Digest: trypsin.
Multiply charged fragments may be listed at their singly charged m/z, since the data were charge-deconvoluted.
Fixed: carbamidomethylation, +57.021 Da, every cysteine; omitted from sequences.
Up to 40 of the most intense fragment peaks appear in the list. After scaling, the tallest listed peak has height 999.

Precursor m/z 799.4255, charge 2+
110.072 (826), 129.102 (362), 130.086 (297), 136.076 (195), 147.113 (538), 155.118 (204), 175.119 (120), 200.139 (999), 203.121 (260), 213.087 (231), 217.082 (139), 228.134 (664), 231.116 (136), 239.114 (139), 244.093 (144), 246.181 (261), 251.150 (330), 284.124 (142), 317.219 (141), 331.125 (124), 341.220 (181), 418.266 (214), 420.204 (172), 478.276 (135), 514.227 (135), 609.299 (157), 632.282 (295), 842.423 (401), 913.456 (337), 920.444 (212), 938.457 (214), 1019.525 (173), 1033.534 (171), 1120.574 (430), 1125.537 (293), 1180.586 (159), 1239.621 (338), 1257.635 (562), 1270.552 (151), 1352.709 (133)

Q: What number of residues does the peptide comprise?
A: It has 14 residues.

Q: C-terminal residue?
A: K = lysine.

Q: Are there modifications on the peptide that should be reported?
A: No, there is none to report.

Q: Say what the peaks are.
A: 200.139 is a_2, 110.072 is immonium H, 228.134 is b_2, 1257.635 is y_11, 147.113 is y_1, 1120.574 is y_10, 129.102 is y_1-18, 1239.621 is y_11-18, 251.150 is int(LH), 130.086 is y_1-17, 246.181 is y_2, 418.266 is y_4, 938.457 is b_8, 920.444 is b_8-18, 341.220 is b_3, 1019.525 is y_9, 1033.534 is b_9-18, 1180.586 is b_10, 317.219 is y_3, 239.114 is int(HT), 478.276 is b_4, 1352.709 is y_12-18

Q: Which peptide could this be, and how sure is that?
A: NILHTEETIETAVK (99%)

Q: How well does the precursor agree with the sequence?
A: Theory gives m/z 799.4252; the error is then +0.3 ppm.

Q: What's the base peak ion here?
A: Peak m/z 200.139 -> a_2: the first 2 residues (NI), charge 1+, minus CO.

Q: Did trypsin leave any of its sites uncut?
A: It has none.

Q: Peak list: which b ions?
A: b2, b3, b4, b8 and b10.